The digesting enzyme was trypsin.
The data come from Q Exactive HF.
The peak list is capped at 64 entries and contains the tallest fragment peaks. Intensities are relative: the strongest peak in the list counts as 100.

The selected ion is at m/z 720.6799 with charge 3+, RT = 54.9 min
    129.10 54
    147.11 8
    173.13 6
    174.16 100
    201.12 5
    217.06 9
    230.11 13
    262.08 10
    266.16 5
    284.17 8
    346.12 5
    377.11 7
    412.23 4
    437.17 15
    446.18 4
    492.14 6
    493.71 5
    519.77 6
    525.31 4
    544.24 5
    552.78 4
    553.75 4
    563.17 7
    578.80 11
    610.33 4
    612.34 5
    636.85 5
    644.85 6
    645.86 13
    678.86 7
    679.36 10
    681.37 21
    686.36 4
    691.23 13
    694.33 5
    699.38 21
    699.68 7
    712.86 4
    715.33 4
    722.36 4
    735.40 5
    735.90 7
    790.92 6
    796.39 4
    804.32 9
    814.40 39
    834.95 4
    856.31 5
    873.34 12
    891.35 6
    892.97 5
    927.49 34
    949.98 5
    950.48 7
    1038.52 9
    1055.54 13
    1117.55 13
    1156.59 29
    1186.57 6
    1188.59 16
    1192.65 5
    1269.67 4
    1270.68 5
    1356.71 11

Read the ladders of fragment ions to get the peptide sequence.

Precursor at m/z 720.6799 and 3+, hence neutral mass 2159.018 Da.

Stepping through the y ions from the C-terminus, beginning from water plus a proton (19.018):
y1 147.11: +128.09 = K
y2 284.17: +137.06 = H
y3 412.23: +128.06 = Q
y4 525.31: +113.08 = L/I
y5 612.34: +87.03 = S
y6 699.38: +87.04 = S
y7 814.40: +115.02 = D
y8 927.49: +113.09 = L/I
y9 1055.54: +128.05 = Q
y10 1156.59: +101.05 = T
y11 1269.67: +113.08 = L/I
y12 1356.71: +87.04 = S
The last y ion falls 803.32 short of MH+, which corresponds to a gap (residues unknown)

b fragments, read from the N-terminus, starting with one proton (1.007):
b2 262.08: +261.07 = a gap consistent with C(+57.02) + T, or M(+15.99) + N
b3 377.11: +115.03 = D
b4 492.14: +115.03 = D
b5 563.17: +71.03 = A
b6 691.23: +128.06 = Q
b7 804.32: +113.09 = L/I
b8 891.35: +87.03 = S

So far the sequence reads <261.07>DDAQLSLTQLDSSLQHK, with masses in place of the unread parts. L = Leu or Ile.

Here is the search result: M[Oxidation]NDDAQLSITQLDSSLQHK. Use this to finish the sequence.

- M[Oxidation]N: calculated 261.078, observed 261.07
Its calculated mass is 2159.016 Da, and the precursor gives 2159.018.

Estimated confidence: confident
Peak identities:
| m/z | ion |
|---|---|
| 147.11 | y1 |
| 284.17 | y2 |
| 412.23 | y3 |
| 525.31 | y4 |
| 612.34 | y5 |
| 699.38 | y6 |
| 814.40 | y7 |
| 927.49 | y8 |
| 1055.54 | y9 |
| 1156.59 | y10 |
| 578.80 | y10++ |
| 1269.67 | y11 |
| 1356.71 | y12 |
| 678.86 | y12++ |
| 735.40 | y13++ |
| 834.95 | y15++ |
| 949.98 | y17++ |
| 262.08 | b2 |
| 377.11 | b3 |
| 492.14 | b4 |
| 563.17 | b5 |
| 691.23 | b6 |
| 804.32 | b7 |
| 891.35 | b8 |
| 129.10 | y1-H2O |
| 266.16 | y2-H2O |
| 681.37 | y6-H2O |
| 796.39 | y7-H2O |
| 1038.52 | y9-NH3 |
| 519.77 | y9-NH3++ |
| 790.92 | y14-NH3++ |
| 873.34 | b8-H2O |
| 173.13 | internal LS-CO |
| 201.12 | internal LS |
| 230.11 | internal TQ |
| 679.36 | y12++ M+1 |
| 735.90 | y13++ M+1 |
| 950.48 | y17++ M+1 |
| 1270.68 | y11 M+1 |